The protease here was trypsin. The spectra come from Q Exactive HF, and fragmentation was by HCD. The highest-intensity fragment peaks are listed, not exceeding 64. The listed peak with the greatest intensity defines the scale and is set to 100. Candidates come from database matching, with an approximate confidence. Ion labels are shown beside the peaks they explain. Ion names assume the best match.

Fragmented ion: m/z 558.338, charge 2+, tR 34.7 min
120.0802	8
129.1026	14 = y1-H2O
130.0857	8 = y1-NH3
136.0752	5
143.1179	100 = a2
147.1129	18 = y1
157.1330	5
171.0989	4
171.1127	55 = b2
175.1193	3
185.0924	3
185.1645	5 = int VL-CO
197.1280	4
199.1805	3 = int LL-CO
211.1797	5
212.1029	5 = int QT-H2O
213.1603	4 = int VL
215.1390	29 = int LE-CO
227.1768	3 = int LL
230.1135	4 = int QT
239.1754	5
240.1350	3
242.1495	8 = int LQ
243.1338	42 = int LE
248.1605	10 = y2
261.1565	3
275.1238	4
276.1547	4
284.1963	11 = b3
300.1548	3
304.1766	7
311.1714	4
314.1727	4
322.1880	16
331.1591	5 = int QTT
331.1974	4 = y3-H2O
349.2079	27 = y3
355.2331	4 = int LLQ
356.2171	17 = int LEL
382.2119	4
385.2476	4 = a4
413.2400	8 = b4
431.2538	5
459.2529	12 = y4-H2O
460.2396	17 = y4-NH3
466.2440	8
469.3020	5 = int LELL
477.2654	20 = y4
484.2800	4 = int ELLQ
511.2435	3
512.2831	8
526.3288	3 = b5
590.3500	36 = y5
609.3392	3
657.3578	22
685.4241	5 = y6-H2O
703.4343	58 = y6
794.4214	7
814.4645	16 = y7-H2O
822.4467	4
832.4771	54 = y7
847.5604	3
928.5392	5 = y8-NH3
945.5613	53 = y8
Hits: {"AVLELLQTTK": "very high"}
Molecular formula: C50H90N12O16 | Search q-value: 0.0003 | Observed mass: 1114.661 Da